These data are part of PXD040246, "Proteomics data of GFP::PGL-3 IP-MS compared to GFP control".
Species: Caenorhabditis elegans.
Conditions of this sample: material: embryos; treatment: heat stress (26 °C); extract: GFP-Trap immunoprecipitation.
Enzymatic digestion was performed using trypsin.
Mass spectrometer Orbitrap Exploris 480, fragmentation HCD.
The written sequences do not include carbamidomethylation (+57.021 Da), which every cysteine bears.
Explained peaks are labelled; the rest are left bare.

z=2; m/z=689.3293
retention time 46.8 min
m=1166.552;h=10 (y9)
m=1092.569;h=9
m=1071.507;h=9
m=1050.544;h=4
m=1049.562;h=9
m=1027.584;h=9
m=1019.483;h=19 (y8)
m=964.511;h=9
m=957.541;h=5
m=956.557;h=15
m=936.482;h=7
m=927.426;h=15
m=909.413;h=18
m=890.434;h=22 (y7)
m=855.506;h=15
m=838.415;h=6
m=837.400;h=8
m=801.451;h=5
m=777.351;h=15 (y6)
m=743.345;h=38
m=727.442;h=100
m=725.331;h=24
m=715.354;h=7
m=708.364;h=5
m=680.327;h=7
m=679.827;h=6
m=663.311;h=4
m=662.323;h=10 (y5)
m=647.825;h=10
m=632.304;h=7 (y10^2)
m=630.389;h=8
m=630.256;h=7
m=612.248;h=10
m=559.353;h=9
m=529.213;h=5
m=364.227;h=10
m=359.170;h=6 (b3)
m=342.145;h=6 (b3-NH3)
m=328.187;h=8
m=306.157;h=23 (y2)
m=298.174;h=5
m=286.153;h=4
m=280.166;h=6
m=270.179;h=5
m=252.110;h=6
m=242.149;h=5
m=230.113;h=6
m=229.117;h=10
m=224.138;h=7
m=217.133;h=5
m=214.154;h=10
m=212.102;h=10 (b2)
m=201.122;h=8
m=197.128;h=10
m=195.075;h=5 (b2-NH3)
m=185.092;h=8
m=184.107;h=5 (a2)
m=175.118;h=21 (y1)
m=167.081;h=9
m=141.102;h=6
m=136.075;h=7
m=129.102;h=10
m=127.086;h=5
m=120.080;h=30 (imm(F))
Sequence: NPFELDQIDMR
Estimated confidence: secure
Formula: C59H92N16O20S; Error: +3.3 ppm; Share of listed intensity explained: 26%; Cleavages seen: 8 of 10; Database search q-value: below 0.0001; Taxon: Caenorhabditis elegans; Measured neutral mass: 1376.644 Da